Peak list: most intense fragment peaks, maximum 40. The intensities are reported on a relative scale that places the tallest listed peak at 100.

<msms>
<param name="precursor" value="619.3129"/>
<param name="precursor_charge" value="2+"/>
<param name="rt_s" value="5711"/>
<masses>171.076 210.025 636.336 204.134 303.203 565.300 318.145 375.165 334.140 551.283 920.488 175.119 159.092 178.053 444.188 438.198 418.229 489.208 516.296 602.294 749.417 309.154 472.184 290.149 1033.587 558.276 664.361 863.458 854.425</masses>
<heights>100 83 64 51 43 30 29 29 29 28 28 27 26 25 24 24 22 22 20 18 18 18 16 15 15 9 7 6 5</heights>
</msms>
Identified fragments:
b2	171.08
y2	204.13
a3	290.15
y3	303.20
b3	318.15
int(AFD)	334.14
b4	375.17
y4	418.23
b5-NH3	472.18
b5	489.21
y5	565.30
b6	602.29
y6	636.34
y7	749.42
y8	863.46
y9	920.49
Peptide: (+26.02)-SGFGNIAFDVGK
Match confidence: 90%
Modifications: an acetaldehyde adduct on the N-terminus
Intensity explained: 62%
Bond coverage: 9 of 11
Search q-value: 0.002

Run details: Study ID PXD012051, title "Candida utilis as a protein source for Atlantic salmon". The origin of the sample is Salmo salar. The sample: material: blood plasma. Protease: trypsin. Recorded on Q Exactive.